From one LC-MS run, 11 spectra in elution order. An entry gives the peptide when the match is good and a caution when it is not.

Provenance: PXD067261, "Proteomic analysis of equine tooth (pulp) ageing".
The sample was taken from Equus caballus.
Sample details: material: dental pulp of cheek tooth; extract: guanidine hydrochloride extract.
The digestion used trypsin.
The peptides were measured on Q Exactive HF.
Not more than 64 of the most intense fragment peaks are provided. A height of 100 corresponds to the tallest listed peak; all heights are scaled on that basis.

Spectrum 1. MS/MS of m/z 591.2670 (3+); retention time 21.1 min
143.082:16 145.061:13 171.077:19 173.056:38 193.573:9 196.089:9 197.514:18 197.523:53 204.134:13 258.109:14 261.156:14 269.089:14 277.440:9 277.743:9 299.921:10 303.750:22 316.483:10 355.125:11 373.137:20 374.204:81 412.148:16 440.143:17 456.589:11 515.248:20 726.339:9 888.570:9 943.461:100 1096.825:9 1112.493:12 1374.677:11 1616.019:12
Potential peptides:
  DGNP[+15.9949]GSDGLP[+15.9949]GRDGAP[+15.9949]GGK (unlikely)
Fragment ions:
143.082	internal-P[+15.9949]G-CO
145.061	a2
171.077	internal-P[+15.9949]G
173.056	b2
204.134	y2
258.109	internal-P[+15.9949]GS
261.156	y3
269.089	b3-H2O
373.137	internal-P[+15.9949]GSD
374.204	y4
440.143	b5-NH3
943.461	y10

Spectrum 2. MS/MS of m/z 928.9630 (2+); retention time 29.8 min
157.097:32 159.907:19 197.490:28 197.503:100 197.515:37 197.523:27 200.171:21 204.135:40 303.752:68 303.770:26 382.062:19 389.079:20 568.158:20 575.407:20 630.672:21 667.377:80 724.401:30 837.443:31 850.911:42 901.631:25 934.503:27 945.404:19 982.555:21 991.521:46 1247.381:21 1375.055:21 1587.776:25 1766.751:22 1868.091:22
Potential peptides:
  VGP[+15.9949]P[+15.9949]GPSGNAGPP[+15.9949]GPP[+15.9949]GPVGK (unlikely)
Fragment ions:
157.097	b2
204.135	y2
667.377	y7
724.401	y8
837.443	y9
850.911	y19²⁺
934.503	y10
991.521	y11
1587.776	y18

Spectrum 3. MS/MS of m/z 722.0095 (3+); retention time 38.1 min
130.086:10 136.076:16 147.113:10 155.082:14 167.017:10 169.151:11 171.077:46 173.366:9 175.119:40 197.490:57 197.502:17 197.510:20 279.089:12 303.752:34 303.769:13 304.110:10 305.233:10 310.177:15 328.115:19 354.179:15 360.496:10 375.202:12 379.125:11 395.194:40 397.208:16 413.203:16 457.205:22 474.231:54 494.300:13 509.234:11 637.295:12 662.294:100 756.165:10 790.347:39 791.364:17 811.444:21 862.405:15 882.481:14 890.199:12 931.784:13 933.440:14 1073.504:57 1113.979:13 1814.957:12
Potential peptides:
  GPAGAP[+15.9949]GPP[+15.9949]GAAGTP[+15.9949]GLQGMP[+15.9949]GER (unlikely)
  GPAGAP[+15.9949]GP[+15.9949]PGAAGTP[+15.9949]GLQGMP[+15.9949]GER (unlikely)
The doubt is over which residue is modified.
Fragment ions, assuming the first:
155.082	b2
171.077	internal-P[+15.9949]G
175.119	y1
354.179	b5
457.205	y4-NH3
474.231	y4
509.234	internal-P[+15.9949]GPP[+15.9949]GA
662.294	y6
790.347	y7
791.364	b10
862.405	b11
933.440	b12
1073.504	y10

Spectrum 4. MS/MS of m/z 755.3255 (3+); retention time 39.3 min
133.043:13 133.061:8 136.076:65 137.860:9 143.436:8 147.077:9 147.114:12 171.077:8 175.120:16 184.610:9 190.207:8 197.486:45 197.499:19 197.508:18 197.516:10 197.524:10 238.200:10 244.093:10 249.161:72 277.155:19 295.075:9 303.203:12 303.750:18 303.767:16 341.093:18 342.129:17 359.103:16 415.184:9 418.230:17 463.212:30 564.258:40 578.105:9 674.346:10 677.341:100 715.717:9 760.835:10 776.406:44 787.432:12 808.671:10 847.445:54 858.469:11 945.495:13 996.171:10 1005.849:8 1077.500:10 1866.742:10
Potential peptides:
  ESC[+57.0215]N[+0.9840]PEDPASSNQAVLTC[+57.0215]QR (possible)
  ESC[+57.0215]NPEDPASSN[+0.9840]QAVLTC[+57.0215]QR (possible)
  ESC[+57.0215]NPEDPASSNQ[+0.9840]AVLTC[+57.0215]QR (unlikely)
Fragment ions, assuming the first:
133.043	immonium C(cam)
175.120	y1
342.129	internal-N[+0.9840]PE
359.103	b3-H2O
463.212	y3
564.258	y4
677.341	y5
776.406	y6
847.445	y7

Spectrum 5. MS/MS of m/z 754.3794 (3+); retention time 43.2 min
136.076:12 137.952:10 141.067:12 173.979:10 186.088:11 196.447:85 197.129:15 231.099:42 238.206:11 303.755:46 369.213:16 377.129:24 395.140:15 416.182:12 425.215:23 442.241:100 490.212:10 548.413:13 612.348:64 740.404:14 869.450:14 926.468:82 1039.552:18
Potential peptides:
  GAQGP[+15.9949]P[+15.9949]GSTGPP[+15.9949]GLIGEQGIP[+15.9949]GPR (unlikely)
  GAQGPP[+15.9949]GSTGP[+15.9949]P[+15.9949]GLIGEQGIP[+15.9949]GPR (unlikely)
The doubt is over which residue is modified.
Fragment ions, assuming the first:
186.088	internal-QG
425.215	y4-NH3
442.241	y4
612.348	y6
740.404	y7
869.450	y8
926.468	y9
1039.552	y10

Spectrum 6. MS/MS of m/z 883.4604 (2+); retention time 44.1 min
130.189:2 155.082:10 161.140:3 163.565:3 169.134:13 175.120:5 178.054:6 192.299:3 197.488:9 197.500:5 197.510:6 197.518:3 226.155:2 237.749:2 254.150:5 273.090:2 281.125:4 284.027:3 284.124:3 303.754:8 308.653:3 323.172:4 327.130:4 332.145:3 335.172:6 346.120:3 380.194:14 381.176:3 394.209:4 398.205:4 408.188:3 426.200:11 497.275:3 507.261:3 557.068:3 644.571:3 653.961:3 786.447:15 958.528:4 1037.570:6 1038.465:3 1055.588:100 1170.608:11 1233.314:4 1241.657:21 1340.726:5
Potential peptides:
  GDGPVVADPTAPNVTVTR (probable)
Bonds covered: 8 of 17
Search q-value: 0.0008
From protein: Rho GDP dissociation inhibitor beta (ARHGDIB, A0A9L0TM36)
Organism: Equus caballus
Termini: one end was not made by the enzyme
Order taken from the database: G1-P4, T10-A11, P12-T17
Fragment ions:
155.082	internal-GP
175.120	y1
254.150	internal-GPV
284.124	internal-ADP
327.130	b4
398.205	a5
408.188	b5-H2O
426.200	b5
507.261	b6-H2O
786.447	y7
958.528	y9
1037.570	y10-H2O
1055.588	y10
1170.608	y11
1241.657	y12
1340.726	y13

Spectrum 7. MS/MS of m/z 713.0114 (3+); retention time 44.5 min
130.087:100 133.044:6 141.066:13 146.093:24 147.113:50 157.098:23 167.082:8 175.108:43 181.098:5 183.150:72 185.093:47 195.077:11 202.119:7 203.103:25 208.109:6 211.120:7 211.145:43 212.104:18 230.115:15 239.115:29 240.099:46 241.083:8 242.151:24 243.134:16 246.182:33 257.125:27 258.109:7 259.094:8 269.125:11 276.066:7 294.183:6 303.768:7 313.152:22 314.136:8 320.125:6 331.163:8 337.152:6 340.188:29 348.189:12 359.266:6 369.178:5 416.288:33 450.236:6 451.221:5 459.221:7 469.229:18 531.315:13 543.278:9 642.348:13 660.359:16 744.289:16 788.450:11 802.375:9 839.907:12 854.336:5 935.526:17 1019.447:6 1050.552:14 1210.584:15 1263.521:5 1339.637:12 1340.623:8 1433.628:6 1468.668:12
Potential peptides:
  TTQQPLEEC[+57.0215]DFKEN[+0.9840]GLVK (confident)
Bonds covered: 15 of 17
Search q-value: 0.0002
Order taken from the database: P5-L6
Fragment ions:
130.087	y1-NH3
133.044	immonium C(cam)
147.113	y1
175.108	a2
183.150	internal-PL-CO
185.093	b2-H2O
202.119	internal-TQ-CO
203.103	b2
211.145	internal-PL
212.104	internal-TQ-H2O
230.115	internal-TQ
241.083	internal-EE-H2O
243.134	internal-LE
246.182	y2
257.125	internal-QQ
259.094	internal-EE
276.066	internal-C[+57.0215]D
313.152	b3-H2O
314.136	b3-NH3
331.163	b3
340.188	internal-PLE
359.266	y3
416.288	y4
459.221	b4
469.229	internal-PLEE
531.315	y5
642.348	y6-H2O
660.359	y6
744.289	internal-PLEEC[+57.0215]D
788.450	y7
839.907	y14²⁺
935.526	y8
1050.552	y9
1210.584	y10
1339.637	y11
1468.668	y12

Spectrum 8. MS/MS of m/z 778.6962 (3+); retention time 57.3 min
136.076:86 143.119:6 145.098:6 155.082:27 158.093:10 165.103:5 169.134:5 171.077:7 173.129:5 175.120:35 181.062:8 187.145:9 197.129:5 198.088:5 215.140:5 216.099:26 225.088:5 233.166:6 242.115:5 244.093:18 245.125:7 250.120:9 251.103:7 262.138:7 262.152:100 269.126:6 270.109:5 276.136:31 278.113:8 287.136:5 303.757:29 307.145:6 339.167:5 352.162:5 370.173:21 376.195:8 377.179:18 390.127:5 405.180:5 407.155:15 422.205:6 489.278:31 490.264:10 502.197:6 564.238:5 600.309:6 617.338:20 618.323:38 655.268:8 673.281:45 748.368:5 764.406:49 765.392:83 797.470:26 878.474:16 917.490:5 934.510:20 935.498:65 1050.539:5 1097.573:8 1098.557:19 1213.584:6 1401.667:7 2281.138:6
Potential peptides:
  ATNYNPGSQSTDYGIFQIN[+0.9840]SR (probable)
  ATNYNPGSQSTDYGIFQ[+0.9840]INSR (unlikely)
The doubt is over which residue is modified.
Bonds covered: 13 of 20
From protein: lysozyme (LYZ, F7CU94)
Organism: Equus caballus
Order taken from the database: A1-N3, Y4-N5, P6-Q9, S10-T11
Fragment ions, assuming the first:
136.076	immonium Y
145.098	a2
155.082	b2-H2O
158.093	y1-NH3
175.120	y1
198.088	internal-TN-H2O
216.099	internal-TN
242.115	internal-PGS
245.125	y2-NH3
250.120	internal-NY-CO
262.152	y2
269.126	b3-H2O
270.109	b3-NH3
276.136	internal-FQ
278.113	internal-NY
287.136	b3
370.173	internal-PGSQ
377.179	y3
490.264	y4
564.238	b5
600.309	y5-H2O
618.323	y5
748.368	y6-NH3
765.392	y6
878.474	y7
917.490	y8-H2O
935.498	y8
1098.557	y9
1213.584	y10
1401.667	y12

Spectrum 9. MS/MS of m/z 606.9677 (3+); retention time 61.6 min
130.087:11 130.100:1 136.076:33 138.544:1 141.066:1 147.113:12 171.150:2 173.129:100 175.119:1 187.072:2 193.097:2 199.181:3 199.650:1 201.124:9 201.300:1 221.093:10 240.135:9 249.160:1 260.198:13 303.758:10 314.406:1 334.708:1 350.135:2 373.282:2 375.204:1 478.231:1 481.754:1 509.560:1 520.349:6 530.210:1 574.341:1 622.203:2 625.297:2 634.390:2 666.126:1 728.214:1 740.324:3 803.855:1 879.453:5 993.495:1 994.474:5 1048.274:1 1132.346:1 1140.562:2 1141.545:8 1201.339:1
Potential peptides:
  SIYGEKFDDEN[+0.9840]FILK (likely)
Fragment ions:
130.087	y1-NH3
136.076	immonium Y
147.113	y1
173.129	a2
187.072	internal-GE
193.097	internal-YG-CO
201.124	b2
221.093	internal-YG
260.198	y2
350.135	internal-YGE
373.282	y3
478.231	internal-YGEK
520.349	y4
879.453	y7
994.474	y8
1141.545	y9

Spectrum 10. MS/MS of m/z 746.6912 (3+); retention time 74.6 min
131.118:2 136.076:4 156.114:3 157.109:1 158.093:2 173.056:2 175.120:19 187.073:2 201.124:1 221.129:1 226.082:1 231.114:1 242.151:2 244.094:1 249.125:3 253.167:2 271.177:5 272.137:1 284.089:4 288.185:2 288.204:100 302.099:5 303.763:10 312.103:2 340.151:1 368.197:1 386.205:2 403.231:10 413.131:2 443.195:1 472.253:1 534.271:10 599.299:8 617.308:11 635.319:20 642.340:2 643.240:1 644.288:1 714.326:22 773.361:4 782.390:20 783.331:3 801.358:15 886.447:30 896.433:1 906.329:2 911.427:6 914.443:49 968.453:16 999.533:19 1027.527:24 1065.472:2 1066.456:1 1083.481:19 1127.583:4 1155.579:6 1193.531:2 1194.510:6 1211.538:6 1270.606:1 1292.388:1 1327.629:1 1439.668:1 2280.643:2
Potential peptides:
  C[+39.9949]SVIRDSLLQDGEFTMDLR (likely)
Fragment ions:
157.109	y1-H2O
158.093	y1-NH3
173.056	internal-DG
175.120	y1
187.073	internal-GE
201.124	internal-SL
221.129	internal-FT-CO
231.114	internal-FT-H2O
242.151	internal-LQ
244.094	internal-QD
249.125	internal-FT
271.177	y2-NH3
272.137	internal-RD
284.089	internal-DGE-H2O
288.204	y2
302.099	internal-DGE
312.103	b3-H2O
386.205	y3-NH3
403.231	y3
443.195	b4
472.253	internal-IRDS
534.271	y4
599.299	b5
617.308	y5-H2O
635.319	y5
714.326	b6
773.361	a7
782.390	y6
801.358	b7
886.447	a8
896.433	b8-H2O
911.427	y7
914.443	b8
968.453	y8
999.533	a9
1027.527	b9
1065.472	y9-H2O
1066.456	y9-NH3
1083.481	y9
1127.583	a10
1155.579	b10
1193.531	y10-H2O
1194.510	y10-NH3
1211.538	y10
1270.606	b11
1327.629	b12

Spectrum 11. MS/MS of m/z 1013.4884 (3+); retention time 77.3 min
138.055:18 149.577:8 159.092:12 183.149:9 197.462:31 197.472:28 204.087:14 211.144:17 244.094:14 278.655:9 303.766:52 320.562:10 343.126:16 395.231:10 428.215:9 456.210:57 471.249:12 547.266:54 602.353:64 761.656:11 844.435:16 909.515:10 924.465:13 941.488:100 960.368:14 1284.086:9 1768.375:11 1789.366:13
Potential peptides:
  NEDLC[+57.0215]N[+0.9840]NVPNTLPLWDSLPPTVPGSMR picked at isotope +1 (unlikely)
  NEDLC[+57.0215]NN[+0.9840]VPNTLPLWDSLPPTVPGSMR picked at isotope +1 (unlikely)
Fragment ions, assuming the first:
159.092	immonium W
244.094	b2
395.231	internal-SLPP
471.249	y9²⁺
547.266	y5
844.435	y8
924.465	y9-NH3
941.488	y9
960.368	b8